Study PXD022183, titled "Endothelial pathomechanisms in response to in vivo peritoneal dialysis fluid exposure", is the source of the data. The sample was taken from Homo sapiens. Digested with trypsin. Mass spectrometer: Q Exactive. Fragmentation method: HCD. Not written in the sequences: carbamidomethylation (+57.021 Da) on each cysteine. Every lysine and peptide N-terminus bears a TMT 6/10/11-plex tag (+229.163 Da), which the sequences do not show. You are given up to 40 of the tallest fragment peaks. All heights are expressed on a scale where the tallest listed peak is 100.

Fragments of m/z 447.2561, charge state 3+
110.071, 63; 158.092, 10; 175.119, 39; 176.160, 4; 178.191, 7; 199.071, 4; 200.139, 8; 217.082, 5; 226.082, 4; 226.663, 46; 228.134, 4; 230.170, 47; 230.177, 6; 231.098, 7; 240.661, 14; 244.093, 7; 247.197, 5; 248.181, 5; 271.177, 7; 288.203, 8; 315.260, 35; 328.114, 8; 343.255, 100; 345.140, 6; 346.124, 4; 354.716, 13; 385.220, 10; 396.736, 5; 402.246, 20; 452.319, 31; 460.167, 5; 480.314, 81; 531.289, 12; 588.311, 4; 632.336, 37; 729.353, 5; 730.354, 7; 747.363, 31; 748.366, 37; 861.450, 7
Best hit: LHIDTENLR (99%)
Molecular formula: C55[13C]4H99N16[15N]O18; Error: +0.5 ppm; Intensity explained: 82%; Bond coverage: 8 of 8; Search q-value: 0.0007; Residues the ladder does not order: none
Assignments: 110.071 immonium H, 158.092 y1-NH3, 175.119 y1, 199.071 int DT-H2O, 200.139 int NL-CO, 217.082 int DT, 226.082 int EN-H2O, 228.134 int NL, 230.170 intact tag, 231.098 int TE, 240.661 b2^2, 244.093 int EN, 271.177 y2-NH3, 288.203 y2, 315.260 a1, 328.114 int DTE-H2O, 343.255 b1, 345.140 int TEN, 346.124 int DTE, 354.716 b4^2, 385.220 y3-NH3, 402.246 y3, 452.319 a2, 460.167 int DTEN, 480.314 b2, 531.289 y4, 632.336 y5, 729.353 y6-H2O, 747.363 y6